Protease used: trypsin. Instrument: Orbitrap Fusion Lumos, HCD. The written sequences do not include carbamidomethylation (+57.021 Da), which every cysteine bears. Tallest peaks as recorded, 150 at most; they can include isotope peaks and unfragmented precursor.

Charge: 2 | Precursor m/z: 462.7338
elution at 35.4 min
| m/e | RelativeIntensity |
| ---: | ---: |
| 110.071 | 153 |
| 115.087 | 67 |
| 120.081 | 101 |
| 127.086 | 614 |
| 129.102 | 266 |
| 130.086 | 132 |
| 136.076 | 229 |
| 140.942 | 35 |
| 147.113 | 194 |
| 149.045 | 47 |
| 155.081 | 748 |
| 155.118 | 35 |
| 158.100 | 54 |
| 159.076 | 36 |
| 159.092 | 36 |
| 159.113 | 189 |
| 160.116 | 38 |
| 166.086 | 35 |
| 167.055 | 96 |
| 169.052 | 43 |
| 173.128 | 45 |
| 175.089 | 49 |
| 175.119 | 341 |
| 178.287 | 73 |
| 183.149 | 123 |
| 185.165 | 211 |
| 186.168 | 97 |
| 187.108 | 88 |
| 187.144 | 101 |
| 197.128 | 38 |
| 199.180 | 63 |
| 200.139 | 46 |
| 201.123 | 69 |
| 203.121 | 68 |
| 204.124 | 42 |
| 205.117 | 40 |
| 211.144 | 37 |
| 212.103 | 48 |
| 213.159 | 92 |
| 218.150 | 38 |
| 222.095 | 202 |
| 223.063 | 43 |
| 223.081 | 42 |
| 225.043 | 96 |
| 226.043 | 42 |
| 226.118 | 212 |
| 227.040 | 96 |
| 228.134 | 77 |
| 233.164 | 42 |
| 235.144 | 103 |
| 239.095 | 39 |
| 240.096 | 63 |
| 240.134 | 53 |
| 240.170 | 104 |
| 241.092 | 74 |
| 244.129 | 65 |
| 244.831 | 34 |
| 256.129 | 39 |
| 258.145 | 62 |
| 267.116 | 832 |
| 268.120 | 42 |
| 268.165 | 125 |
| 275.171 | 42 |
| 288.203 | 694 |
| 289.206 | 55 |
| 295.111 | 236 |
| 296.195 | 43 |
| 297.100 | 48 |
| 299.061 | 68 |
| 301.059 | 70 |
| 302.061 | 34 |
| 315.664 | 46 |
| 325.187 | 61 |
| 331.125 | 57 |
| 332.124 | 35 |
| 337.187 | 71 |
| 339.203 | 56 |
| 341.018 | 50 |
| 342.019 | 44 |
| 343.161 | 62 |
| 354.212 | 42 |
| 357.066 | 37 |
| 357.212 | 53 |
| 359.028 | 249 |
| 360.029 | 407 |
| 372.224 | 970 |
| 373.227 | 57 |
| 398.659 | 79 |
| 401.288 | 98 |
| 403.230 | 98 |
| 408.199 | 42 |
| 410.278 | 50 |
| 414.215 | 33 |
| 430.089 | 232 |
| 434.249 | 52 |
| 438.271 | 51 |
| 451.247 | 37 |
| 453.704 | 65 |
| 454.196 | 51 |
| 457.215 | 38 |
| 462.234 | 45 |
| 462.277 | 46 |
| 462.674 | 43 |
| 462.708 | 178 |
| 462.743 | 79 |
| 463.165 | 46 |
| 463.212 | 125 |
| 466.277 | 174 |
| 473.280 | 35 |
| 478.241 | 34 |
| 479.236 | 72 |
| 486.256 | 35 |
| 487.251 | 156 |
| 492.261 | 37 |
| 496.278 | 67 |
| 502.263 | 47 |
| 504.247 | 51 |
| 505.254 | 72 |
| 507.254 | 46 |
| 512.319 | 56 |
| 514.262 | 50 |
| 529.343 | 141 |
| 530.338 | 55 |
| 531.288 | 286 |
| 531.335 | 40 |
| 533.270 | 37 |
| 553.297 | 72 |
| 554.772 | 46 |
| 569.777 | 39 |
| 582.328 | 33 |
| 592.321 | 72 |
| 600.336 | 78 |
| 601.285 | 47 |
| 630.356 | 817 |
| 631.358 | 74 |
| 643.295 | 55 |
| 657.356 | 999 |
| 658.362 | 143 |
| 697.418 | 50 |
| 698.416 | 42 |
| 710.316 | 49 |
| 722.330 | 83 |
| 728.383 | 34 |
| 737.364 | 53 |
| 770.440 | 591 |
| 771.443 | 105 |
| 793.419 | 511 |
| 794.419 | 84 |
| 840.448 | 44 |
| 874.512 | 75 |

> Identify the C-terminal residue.
R (arginine).

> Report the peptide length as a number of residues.
7 residues in total.

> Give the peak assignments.
175.119 y(1), 288.203 y(2), 403.230 y(3), 531.288 y(4), 630.356 y(5), 793.419 y(6), 295.111 b(2), 514.262 y(4)-NH3, 267.116 a(2), 343.161 int(VQD), 136.076 immonium Y, 268.120 a(2) isotope, 289.206 y(2) isotope, 631.358 y(5) isotope, 794.419 y(6) isotope

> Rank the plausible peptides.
{"MYVQDLR": "99%"}